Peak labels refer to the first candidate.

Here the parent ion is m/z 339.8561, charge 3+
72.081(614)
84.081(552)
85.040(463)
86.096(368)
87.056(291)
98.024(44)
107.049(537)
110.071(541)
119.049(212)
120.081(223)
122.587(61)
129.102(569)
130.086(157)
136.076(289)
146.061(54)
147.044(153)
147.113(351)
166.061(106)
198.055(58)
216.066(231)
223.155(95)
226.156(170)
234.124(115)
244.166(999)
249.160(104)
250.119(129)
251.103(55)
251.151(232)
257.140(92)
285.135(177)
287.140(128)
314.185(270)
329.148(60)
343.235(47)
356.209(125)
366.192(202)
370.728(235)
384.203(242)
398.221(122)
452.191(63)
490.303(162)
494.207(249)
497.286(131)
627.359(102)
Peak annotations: 147.113: y1+, 244.166: y2+, 122.587: y2++, 343.235: y3+, 490.303: y4+, 627.359: y5+, 314.185: y5++, 370.728: y6++, 129.102: y1-H2O+, 130.086: y1-NH3+, 226.156: y2-H2O+, 87.056: a1+, 250.119: a2+, 223.155: internal LH-CO, 251.151: internal LH, 257.140: internal HF-CO, 285.135: internal HF, 384.203: internal HFV, 398.221: internal LHF, 497.286: internal LHFV, 72.081: imm V, 84.081: imm K-NH3, 86.096: imm L/I, 110.071: imm H, 120.081: imm F, 136.076: imm Y
Putative peptide: NYLHFVPK - 99%
Molecular formula: C50H72N12O11
Monoisotopic mass: 1016.5444 Da
Precursor error: +2.1 ppm
Backbone bonds with an ion: 6 of 7
Protein: Small ribosomal subunit protein uS17 (BN1205_067990, B9PMU7)
Species: Toxoplasma gondii
Residues the ladder does not order: N1-Y2

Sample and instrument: Species of origin: Toxoplasma gondii RH. Tachyzoites grown in HFF with 160 µM biotin for 18 h, lysed in RIPA; streptavidin magnetic bead capture, stringent washes, on-bead trypsin digestion; nanoLC-MS/MS on CSH C18 (2 h gradient), Q Exactive HF. The protease used was trypsin.